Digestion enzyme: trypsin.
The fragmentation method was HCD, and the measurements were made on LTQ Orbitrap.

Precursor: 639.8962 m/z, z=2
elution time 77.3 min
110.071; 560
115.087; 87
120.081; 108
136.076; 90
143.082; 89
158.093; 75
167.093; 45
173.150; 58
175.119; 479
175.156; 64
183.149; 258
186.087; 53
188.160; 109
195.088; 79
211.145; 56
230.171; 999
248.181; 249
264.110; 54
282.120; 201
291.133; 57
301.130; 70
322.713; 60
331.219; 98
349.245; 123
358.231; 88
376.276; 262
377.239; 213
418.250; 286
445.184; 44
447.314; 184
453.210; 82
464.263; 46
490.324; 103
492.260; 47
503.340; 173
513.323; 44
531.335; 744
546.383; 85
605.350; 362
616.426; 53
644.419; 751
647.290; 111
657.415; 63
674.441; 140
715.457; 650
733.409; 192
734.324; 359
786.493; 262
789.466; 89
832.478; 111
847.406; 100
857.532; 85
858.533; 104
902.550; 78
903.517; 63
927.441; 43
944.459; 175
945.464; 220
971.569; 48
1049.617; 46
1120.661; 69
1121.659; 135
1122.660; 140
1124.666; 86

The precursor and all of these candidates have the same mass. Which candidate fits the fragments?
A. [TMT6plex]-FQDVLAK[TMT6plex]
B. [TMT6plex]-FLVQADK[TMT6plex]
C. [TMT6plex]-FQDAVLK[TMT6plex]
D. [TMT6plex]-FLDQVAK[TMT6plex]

D
Looking at matched b and y ions, we get 6 for A, 6 for B, 4 for C and 12 for D.

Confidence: almost certain
Fragment annotation:
m/z 376.28: y1
m/z 447.31: y2
m/z 546.38: y3
m/z 674.44: y4
m/z 789.47: y5
m/z 902.55: y6
m/z 377.24: b1
m/z 490.32: b2
m/z 605.35: b3
m/z 733.41: b4
m/z 832.48: b5
m/z 903.52: b6
m/z 657.42: y4-NH3
m/z 349.25: a1
m/z 120.08: Imm-F
m/z 230.17: intact tag